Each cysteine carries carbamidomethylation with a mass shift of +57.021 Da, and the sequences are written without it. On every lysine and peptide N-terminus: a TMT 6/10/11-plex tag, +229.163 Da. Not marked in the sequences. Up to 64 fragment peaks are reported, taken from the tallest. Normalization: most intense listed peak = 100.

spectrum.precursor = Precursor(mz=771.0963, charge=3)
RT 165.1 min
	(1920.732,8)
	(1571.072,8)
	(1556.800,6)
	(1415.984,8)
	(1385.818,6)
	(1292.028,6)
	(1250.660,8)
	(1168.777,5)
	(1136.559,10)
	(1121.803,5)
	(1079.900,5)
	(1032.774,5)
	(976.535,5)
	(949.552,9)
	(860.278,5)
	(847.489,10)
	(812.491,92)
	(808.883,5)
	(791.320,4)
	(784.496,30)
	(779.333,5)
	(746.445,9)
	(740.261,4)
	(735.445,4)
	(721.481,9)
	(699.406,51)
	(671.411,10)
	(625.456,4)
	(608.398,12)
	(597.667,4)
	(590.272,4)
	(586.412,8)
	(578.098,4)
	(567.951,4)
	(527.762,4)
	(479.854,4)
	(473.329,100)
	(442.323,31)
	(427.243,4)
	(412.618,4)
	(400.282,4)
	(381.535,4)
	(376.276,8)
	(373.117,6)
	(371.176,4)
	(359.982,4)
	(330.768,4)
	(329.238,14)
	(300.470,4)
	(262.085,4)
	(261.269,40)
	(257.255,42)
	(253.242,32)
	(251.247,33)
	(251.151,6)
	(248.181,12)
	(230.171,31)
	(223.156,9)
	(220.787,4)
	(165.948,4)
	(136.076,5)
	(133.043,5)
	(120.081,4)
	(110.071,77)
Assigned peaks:
| m/z | ion |
|---|---|
| 110.07 | immonium H |
| 133.04 | immonium C(cam) |
| 223.16 | LH-CO internal |
| 230.17 | whole tag |
| 251.15 | LH internal |
| 262.09 | TC internal |
| 329.24 | b1 |
| 371.18 | LPC internal |
| 376.28 | y1 |
| 442.32 | b2 |
| 473.33 | y2 |
| 586.41 | y3 |
| 671.41 | a4 |
| 699.41 | b4 |
| 746.45 | y4 |
| 784.50 | a5 |
| 812.49 | b5 |
| 847.49 | y5 |
| 949.55 | b6 |
| 976.54 | y6 |
| 1136.56 | y7 |
Candidate sequences:
* VLPCLHLLCETCIPK - confident, 99%
Theoretical neutral mass: 2310.2668 Da
Backbone bonds with an ion: 12 of 14
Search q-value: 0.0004
Protein match: Tripartite motif-containing protein 2/3 (MGAL_10B011758, A0A8B6E6E7)
Location: 153-167
Species: Mytilus galloprovincialis
Measured neutral mass: 2310.267 Da
Residues the ladder does not order: P3-C4

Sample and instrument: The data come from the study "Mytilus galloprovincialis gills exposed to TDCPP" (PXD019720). Sample from Mytilus galloprovincialis. Experimental condition: run type: fraction series; material: gills; mixed conditions: control, solvent control (acetone) and TDCPP 10 µg/L at 7 and 28 days; extract: high pH reversed-phase peptide fraction; fraction: fraction 8. Protease used: trypsin. Tandem mass spectra were obtained on LTQ Orbitrap Elite.